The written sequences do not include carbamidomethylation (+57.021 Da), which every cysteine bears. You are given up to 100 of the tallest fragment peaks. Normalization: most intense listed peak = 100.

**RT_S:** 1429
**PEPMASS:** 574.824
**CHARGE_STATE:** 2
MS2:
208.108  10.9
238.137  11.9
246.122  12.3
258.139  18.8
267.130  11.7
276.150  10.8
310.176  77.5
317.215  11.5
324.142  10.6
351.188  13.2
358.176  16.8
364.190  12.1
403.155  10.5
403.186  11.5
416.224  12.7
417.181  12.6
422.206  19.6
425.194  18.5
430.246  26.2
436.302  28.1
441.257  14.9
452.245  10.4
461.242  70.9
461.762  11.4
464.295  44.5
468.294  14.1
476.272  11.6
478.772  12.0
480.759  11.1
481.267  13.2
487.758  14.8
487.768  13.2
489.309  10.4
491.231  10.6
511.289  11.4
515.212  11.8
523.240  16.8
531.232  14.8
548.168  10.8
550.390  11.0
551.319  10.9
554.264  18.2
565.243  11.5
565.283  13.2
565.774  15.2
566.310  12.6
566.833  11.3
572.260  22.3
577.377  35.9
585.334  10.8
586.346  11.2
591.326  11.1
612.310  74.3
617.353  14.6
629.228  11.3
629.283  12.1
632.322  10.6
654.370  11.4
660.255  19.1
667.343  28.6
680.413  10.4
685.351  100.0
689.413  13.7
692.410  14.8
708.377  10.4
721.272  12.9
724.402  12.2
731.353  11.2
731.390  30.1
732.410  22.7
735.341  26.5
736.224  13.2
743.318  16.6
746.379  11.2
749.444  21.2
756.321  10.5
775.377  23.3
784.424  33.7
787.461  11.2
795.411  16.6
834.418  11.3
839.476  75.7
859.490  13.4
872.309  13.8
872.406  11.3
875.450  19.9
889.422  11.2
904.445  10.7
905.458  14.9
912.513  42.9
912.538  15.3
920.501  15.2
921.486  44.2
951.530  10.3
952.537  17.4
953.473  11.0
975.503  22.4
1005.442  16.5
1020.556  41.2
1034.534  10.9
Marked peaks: [(310.176, "y2"), (572.260, "y4"), (685.351, "y5"), (784.424, "y6"), (921.486, "y7"), (461.242, "y7²⁺"), (1020.556, "y8"), (464.295, "b4"), (577.377, "b5"), (839.476, "b7"), (904.445, "y7-NH3"), (436.302, "a4"), (566.310, "parent-NH3²⁺")]
ID: KVHVIFN[Deamidated]YK
ID confidence: 99%
Mods: deamidation on N7
Theoretical neutral mass: 1147.6390 Da
Share of listed intensity explained: 31%
Bonds covered: 6 of 8
Neutral mass: 1147.633 Da
Residues whose order the peaks leave open: F6-N7, Y8-K9

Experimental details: Biological source: Homo sapiens. The sample: material: esophagogastric junction tissue. Protein digestion was performed with trypsin. Mass spectrometer used: autoflex.